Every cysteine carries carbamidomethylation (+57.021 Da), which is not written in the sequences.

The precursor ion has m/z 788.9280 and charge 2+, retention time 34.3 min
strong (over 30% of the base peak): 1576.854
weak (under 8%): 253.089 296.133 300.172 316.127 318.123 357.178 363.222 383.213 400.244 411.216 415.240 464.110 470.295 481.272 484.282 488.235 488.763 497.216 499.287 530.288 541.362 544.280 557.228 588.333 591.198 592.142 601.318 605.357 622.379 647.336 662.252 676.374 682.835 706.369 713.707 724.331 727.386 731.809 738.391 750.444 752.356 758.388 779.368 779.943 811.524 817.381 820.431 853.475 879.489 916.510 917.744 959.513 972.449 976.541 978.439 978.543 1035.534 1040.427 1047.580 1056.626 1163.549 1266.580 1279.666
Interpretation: VLWMAPEGAPPRPR
Certainty: 0.90
PTMs: none; Formula: C72H113N21O17S; Mass error: +4.5 ppm; Intensity explained: 60%; Bond coverage: 6 of 13; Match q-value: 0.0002; Protein: Arylamine N-acetyltransferase (CCNA_01634, A0A0H3C732); Residues: 100-113; Taxon: Caulobacter vibrioides; Neutral mass: 1575.841 Da; Order not shown by the fragments: V1-L2, W3-M4, G8-A9, P10-R14
Explained peaks: 1576.854: precursor, 976.541: y9, 601.318: b5, 750.444: y7, 488.763: y9++, 622.379: y5, 682.835: y12++, 605.357: y5-NH3, 959.513: y9-NH3, 530.288: b4, 879.489: y8, 1047.580: y10

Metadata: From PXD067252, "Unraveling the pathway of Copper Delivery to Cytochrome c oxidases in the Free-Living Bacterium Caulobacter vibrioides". Source species: Caulobacter vibrioides NA1000. Cleaved with trypsin. Data were collected on timsTOF Pro.